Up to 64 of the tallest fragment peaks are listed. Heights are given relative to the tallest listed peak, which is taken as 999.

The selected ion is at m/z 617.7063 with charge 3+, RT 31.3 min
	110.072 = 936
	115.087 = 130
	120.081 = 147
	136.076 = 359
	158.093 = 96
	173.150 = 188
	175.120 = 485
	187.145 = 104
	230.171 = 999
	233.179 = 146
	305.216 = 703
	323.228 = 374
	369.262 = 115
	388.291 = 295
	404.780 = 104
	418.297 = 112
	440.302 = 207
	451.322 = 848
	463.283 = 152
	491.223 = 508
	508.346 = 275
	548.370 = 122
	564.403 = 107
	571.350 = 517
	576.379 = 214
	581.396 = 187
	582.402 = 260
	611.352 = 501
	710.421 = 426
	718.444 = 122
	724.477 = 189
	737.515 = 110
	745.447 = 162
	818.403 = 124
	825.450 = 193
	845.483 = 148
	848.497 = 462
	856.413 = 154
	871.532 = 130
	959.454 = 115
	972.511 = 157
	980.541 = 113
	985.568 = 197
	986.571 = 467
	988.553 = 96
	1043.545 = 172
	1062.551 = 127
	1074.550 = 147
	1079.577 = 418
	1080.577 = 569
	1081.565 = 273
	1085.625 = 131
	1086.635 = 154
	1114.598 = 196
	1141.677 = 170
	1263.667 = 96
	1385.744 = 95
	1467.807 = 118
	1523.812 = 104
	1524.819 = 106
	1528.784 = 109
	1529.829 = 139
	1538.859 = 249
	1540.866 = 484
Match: (+304.21)-K(+304.21)AAFDVC(+57.02)K(+304.21) [0.99]
Modified residues: a TMTpro tag on the N-terminus, a TMTpro tag on K1, carbamidomethylation on C7 and a TMTpro tag on K8 | Mass error: +3.5 ppm | Explained intensity: 28% | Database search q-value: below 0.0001
Fragment ions: imm(F) at 120.081, whole tag at 305.216, b1 2+ at 369.262, b2 2+ at 404.780, b3 2+ at 440.302, y1 at 451.322, b5 2+ at 571.350, y2 at 611.352, y3 at 710.421, b1 at 737.515, y4 at 825.450, y5 at 972.511, y6 at 1043.545, y7 at 1114.598, b5 at 1141.677

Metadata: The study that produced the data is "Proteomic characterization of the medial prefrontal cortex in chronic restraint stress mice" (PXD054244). Sample source (organism): Mus musculus. Experimental condition: material: medial prefrontal cortex. Enzyme: trypsin. Spectra from Orbitrap Fusion Lumos.